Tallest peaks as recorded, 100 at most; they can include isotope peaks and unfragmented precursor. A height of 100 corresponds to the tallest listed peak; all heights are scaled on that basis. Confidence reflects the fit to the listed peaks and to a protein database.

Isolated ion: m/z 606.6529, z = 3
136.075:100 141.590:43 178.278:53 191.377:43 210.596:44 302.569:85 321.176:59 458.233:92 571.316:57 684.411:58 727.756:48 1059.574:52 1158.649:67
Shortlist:
1. IGGPDGYVDLFLIHSSK [0.90]
Elemental formula: C84H128N20O25 | Calculated mass: 1816.9359 Da | Precursor mass error: +0.5 ppm | Cleavages seen: 6 of 16 | Protein match: D-xylose reductase [NAD(P)H] (ASPBRDRAFT_78137, A0A1L9U8C0) | Location: 103-119 | Species: Aspergillus brasiliensis | Observed mass: 1816.937 Da
Peak labels: 136.075 [Y immonium], 321.176 [y3], 458.233 [y4], 571.316 [y5], 684.411 [y6], 1059.574 [y9], 1158.649 [y10]

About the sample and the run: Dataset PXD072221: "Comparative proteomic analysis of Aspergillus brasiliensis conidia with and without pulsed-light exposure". Organism(s): Aspergillus brasiliensis CBS 101740. Proteins were proteolysed with trypsin. These spectra were measured on Q Exactive HF.